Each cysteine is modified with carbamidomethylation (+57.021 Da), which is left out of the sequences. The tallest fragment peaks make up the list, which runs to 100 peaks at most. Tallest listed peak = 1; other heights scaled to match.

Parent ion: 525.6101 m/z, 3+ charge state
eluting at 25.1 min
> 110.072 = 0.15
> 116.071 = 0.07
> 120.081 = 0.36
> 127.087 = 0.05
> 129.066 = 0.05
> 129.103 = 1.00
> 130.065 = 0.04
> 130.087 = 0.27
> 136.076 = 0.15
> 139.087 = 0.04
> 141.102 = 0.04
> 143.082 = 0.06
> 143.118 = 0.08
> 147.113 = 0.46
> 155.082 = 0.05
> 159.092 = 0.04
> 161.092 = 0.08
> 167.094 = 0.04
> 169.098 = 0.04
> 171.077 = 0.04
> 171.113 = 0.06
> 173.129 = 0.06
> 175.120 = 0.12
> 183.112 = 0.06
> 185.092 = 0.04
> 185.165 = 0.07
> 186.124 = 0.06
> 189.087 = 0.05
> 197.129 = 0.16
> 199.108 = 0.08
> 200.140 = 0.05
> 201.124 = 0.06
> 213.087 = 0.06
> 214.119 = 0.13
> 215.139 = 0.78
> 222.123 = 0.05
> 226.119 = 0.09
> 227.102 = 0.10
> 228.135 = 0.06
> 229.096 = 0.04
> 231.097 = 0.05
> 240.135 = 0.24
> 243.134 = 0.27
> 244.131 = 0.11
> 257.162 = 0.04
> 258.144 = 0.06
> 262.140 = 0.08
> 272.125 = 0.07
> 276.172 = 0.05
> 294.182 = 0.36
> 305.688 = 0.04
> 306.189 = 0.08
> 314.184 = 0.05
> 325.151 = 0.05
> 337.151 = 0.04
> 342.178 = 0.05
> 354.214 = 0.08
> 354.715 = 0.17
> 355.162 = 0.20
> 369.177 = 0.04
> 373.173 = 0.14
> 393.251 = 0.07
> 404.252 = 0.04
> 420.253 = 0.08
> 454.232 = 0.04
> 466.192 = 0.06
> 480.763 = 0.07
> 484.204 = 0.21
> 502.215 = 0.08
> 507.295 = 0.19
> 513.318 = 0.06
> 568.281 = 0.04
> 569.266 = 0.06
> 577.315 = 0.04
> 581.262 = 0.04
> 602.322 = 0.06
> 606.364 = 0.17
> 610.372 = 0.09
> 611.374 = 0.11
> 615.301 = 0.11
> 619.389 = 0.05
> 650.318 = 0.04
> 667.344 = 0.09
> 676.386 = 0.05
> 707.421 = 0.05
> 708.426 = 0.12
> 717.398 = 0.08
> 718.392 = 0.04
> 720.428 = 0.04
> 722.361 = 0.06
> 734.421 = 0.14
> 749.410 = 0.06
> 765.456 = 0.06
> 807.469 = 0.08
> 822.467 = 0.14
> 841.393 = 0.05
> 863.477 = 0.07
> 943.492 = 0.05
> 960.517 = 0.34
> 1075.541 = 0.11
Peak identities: 147.113 is y1, 294.182 is y2, 393.251 is y3, 197.129 is y3 2+, 507.295 is y4, 606.364 is y5, 734.421 is y6, 960.517 is y8, 480.763 is y8 2+, 1075.541 is y9, 602.322 is y10 2+, 243.134 is b2, 615.301 is b5, 841.393 is b7, 129.103 is y1-H2O, 130.087 is y1-NH3, 276.172 is y2-H2O, 717.398 is y6-NH3, 943.492 is y8-NH3, 722.361 is y12-H2O 2+, 215.139 is a2, 337.151 is int PEQ-H2O, 342.178 is int QVN, 355.162 is int PEQ, 373.173 is int EKD, 454.232 is int PEQV, 502.215 is int EEKD, 667.344 is int PEQVNV, 120.081 is F immonium
Top hit: LEEKDPEQVNVFK - 99%
Theoretical neutral mass: 1573.7988 Da; Precursor error: +6.1 ppm; Explained intensity: 54%; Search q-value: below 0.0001; Residues whose order the peaks leave open: L1-E2, P6-E7

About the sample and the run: Digestion was done with trypsin. These spectra were measured on Q Exactive HF.